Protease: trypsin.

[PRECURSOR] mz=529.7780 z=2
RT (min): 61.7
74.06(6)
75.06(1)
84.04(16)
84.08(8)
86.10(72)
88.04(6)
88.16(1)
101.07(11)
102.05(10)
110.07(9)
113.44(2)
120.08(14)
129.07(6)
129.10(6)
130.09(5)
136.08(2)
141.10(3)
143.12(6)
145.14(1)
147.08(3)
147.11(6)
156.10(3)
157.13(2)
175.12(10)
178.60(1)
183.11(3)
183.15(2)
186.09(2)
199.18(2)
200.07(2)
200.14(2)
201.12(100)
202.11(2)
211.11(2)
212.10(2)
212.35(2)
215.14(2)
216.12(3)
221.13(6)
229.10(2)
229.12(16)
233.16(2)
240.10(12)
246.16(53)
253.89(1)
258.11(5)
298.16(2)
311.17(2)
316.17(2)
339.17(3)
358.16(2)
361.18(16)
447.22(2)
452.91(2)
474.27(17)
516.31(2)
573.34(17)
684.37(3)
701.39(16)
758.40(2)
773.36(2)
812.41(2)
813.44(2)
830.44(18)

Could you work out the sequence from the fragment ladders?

The precursor m/z of 529.7780 at charge 2+ translates to a neutral mass of 1057.541 Da.

y series, read from the C-terminus, starting from water plus a proton (19.018):
y1 175.12: +156.10 = R
y2 246.16: +71.04 = A
y3 361.18: +115.02 = D
y4 474.27: +113.09 = L/I
y5 573.34: +99.07 = V
y6 701.39: +128.05 = Q
y7 830.44: +129.05 = E
What is left from the last y ion to MH+: 228.11 = a mass that would fit D + L/I, or E + V, or M + P

Stepping through the b ions from the N-terminus, beginning from a proton (1.007):
b2 229.12: +228.11 = a mass that would fit D + L/I, or E + V, or M + P
b3 358.16: +129.04 = E

Together the steps give [228.11 Da]EQVLDAR, with each open stretch written as its mass. L is written for L/I.

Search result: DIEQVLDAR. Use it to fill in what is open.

228.11 Da is DI, whose residues add up to 228.111.
The whole peptide comes to 1057.540 Da, against 1057.541 measured.

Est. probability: 99%
Peak identities: 84.04 (imm E-H2O), 86.10 (imm L/I), 88.04 (a1), 101.07 (imm Q), 102.05 (imm E), 175.12 (y1), 201.12 (a2), 211.11 (b2-H2O), 229.12 (b2), 240.10 (internal EQ-H2O), 246.16 (y2), 258.11 (internal EQ), 358.16 (b3), 361.18 (y3), 474.27 (y4), 573.34 (y5), 684.37 (y6-NH3), 701.39 (y6), 830.44 (y7)